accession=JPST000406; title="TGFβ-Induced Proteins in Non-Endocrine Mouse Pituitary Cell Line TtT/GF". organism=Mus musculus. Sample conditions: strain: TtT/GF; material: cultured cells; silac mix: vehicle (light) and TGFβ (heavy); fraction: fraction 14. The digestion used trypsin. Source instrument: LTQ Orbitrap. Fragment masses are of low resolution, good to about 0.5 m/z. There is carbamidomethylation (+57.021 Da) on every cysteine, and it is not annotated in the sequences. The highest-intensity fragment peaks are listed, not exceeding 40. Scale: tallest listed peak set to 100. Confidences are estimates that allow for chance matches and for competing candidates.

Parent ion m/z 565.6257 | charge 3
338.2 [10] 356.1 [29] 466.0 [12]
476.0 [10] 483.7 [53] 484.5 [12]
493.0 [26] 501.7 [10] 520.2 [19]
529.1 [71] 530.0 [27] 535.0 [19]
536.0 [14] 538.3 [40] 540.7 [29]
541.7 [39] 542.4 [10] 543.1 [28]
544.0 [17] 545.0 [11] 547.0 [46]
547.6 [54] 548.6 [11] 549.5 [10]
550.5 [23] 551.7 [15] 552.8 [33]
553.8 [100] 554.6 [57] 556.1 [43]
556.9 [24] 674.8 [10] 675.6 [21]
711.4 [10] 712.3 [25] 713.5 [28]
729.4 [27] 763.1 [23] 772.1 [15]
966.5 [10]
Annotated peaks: 538.3: y5+ | 675.6: y6+ +H | 338.2: y6++ | 966.5: y8+ +YQ | 483.7: y8++ | 541.7: y9++ +D | 729.4: b6+ | 772.1: b13++ | 711.4: b6-H2O+ | 712.3: b6-NH3+ | 501.7: b8-H2O++ | 713.5: b12-H2O++ | 763.1: b13-H2O++
ID: QER(+6)PPDYQHSAQVK(+6) (70%)
Precursor neutral mass: 1693.855 Da